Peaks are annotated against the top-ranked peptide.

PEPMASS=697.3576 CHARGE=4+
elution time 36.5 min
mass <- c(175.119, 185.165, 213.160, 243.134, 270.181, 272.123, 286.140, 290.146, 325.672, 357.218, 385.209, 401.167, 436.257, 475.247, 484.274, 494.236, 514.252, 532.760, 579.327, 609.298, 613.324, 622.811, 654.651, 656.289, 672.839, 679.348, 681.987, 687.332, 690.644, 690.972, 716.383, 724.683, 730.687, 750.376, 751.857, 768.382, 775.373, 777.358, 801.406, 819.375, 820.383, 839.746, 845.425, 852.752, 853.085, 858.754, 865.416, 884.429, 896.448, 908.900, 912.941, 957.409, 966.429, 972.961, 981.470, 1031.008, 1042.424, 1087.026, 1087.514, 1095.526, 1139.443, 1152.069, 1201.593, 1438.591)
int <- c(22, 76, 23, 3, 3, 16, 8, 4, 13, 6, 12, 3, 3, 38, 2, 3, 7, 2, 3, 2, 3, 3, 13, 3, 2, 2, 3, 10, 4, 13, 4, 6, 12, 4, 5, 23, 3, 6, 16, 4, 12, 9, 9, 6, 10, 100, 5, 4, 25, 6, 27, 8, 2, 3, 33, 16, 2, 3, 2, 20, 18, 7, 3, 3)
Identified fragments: y1 175.119, y5 579.327, y6 716.383, y7 845.425, y10(2+) 622.811, y11(2+) 687.332, y12(2+) 751.857, y13(2+) 820.383, y14(2+) 884.429, y15(2+) 912.941, y16(2+) 981.470, y16(3+) 654.651, y17(2+) 1031.008, y18(2+) 1095.526, y18(3+) 730.687, y19(2+) 1152.069, y19(3+) 768.382, y20(2+) 1201.593, y20(3+) 801.406, y21(3+) 839.746, y22(3+) 858.754, y23(3+) 896.448, b2 213.160, b3 270.181, b4 385.209, b5 484.274, y16-NH3(2+) 972.961, a2 185.165, int(IE) 243.134, int(GDV) 272.123, int(LGD) 286.140
Top hit: VLGDVIEVHGKHEERQDEHGFISR 99%
Error: +4.2 ppm
From protein: Alpha-crystallin B chain (CRYAB, P02511)
Location: 93-116
Order not shown by the fragments: R15-D17, G20-S23

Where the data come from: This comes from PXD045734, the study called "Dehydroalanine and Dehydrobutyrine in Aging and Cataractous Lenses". The sample comes from Homo sapiens. Experimental condition: material: lens fiber cells; extract: urea-insoluble fraction; lens region: cortex. The protease here was trypsin. Fragmentation by HCD; spectra measured on Q Exactive.